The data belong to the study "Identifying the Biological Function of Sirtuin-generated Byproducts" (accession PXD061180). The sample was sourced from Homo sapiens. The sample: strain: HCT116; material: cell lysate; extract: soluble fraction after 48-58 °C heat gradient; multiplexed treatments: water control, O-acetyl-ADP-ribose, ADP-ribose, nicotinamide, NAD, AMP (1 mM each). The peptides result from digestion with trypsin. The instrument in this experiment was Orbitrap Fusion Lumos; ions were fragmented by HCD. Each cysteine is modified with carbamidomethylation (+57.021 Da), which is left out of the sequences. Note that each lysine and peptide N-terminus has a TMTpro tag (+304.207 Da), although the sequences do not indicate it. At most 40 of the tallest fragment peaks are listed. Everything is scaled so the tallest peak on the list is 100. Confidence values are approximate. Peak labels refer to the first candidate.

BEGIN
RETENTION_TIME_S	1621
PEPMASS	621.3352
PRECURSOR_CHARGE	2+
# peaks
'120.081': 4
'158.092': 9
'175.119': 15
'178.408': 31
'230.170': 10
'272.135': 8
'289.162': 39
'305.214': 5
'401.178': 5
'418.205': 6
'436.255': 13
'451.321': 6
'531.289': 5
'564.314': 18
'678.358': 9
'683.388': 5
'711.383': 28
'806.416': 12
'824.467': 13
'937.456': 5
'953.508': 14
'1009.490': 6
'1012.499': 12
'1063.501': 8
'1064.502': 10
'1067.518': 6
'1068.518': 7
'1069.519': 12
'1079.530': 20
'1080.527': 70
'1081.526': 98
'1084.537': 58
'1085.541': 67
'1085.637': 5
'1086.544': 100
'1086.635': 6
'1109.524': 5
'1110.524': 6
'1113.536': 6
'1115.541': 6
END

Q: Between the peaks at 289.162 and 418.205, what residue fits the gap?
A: A residue mass of 129.043, that of glutamate (E), matches the observed gap of 129.043.

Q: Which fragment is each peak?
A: imm. F 120.081, y1-NH3 158.092, y1 175.119, y3-NH3 272.135, y3 289.162, cleaved tag 305.214, y4-NH3 401.178, y4 418.205, b1 436.255, y5 531.289, b2 564.314, y6 678.358, a3 683.388, b3 711.383, y7 806.416, b4 824.467, b5 953.508

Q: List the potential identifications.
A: MQFIEGGR (0.99)

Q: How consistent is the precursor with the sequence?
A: The theoretical value, m/z 621.3352, yields a relative error of 0.0 ppm.

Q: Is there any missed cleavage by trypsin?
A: None present.

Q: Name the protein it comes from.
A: Protein transport protein Sec24C (SEC24C, P53992), residues 436 to 443 (shared; other genes: 1).

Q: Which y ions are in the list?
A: y1, y3, y4, y5, y6 and y7.